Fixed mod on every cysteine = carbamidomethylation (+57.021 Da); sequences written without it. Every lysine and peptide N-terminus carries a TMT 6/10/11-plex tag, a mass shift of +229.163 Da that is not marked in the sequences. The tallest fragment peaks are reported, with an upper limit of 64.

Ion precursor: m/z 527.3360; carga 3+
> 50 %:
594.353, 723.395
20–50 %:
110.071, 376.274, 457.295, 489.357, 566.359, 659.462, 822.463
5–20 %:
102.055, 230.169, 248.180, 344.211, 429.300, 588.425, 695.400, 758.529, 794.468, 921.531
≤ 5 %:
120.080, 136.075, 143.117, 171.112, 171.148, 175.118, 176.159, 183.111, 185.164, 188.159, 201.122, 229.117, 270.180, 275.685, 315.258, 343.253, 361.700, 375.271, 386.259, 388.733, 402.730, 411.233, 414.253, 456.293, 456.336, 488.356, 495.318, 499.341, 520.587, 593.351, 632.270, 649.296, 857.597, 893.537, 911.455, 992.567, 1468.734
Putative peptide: NIHEVVAVLK
Assignment confidence: 99%
Formula: C67[13C]8H128N16[15N]2O18 | Theoretical neutral mass: 1578.9863 Da | Mass error: -0.1 ppm | Share of listed intensity explained: 89% | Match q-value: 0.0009 | Taxon: Nematostella vectensis
Fragment ions: b4 = 723.395; b3 = 594.353; b5 = 822.463; immonium H = 110.071; y2 = 489.357; y1 = 376.274; b2 = 457.295; y4 = 659.462; a3 = 566.359; a4 = 695.400; y3 = 588.425; whole tag = 230.169; a5 = 794.468; b6 = 921.531; y5 = 758.529; immonium E = 102.055; y6^2 = 429.300; b1 = 344.211; b7 = 992.567; a6 = 893.537; internal-VA-CO = 143.117; internal-VA = 171.112; internal-VVA = 270.180; internal-EV-CO = 201.122; y6 = 857.597; internal-EV = 229.117; b5-H2O^2 = 402.730

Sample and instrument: The origin of the sample is Nematostella vectensis. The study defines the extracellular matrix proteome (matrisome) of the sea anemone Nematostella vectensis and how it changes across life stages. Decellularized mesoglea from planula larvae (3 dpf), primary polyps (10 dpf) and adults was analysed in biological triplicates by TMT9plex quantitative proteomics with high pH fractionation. Sample conditions: material: decellularized mesoglea (extracellular matrix). Protease used: trypsin. Measurements were performed with Q Exactive as the instrument.